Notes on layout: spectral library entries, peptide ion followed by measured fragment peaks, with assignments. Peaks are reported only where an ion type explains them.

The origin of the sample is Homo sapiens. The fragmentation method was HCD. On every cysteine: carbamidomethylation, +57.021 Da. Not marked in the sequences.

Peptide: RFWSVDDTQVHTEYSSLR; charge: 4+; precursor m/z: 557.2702
101.071	46	Imm-Q
110.072	29	Imm-H
120.081	47	Imm-F
136.076	31	Imm-Y
175.119	12	y1
230.113	12	TQ internal
231.062	10	DD internal
231.635	9	y4++
304.177	11	b2
460.169	9	DDTQ internal
462.265	18	y4
487.738	15	y8-H2O++
490.257	17	b3
496.745	26	y8++
537.273	10	y9-H2O++
546.281	11	y9++
549.293	18	a4
559.281	60	b4-H2O
577.288	100	b4
601.302	10	y10-H2O++
601.794	12	y10-NH3++
625.332	17	y5
660.831	23	y11++
676.358	24	b5
709.343	10	y12-H2O++
718.344	21	y12++
754.374	18	y6
766.853	22	y13-H2O++
775.859	54	y13++
791.379	10	b6
855.420	43	y7
992.480	53	y8
1091.555	16	y9
Match confidence: 99%

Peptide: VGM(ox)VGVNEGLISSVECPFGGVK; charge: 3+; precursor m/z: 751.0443
120.081	100	Imm-F
129.102	45	a2
130.087	33	y1-NH3
133.043	7	Imm-C(cam)
143.118	15	GL-CO internal
147.113	49	y1
157.098	8	b2
171.113	12	GL internal
173.128	38	IS-CO internal
201.123	35	IS internal
229.119	12	VE internal
246.182	7	y2
301.114	7	NEG internal
304.132	33	b3
359.173	8	PFGG internal
460.223	11	b5
604.349	71	y6
764.373	57	y7
859.396	42	b9
893.415	89	y8
972.476	57	b10
992.480	29	y9
1079.505	29	y10
1155.558	10	b12-NH3
1166.555	73	y11
Match confidence: 99%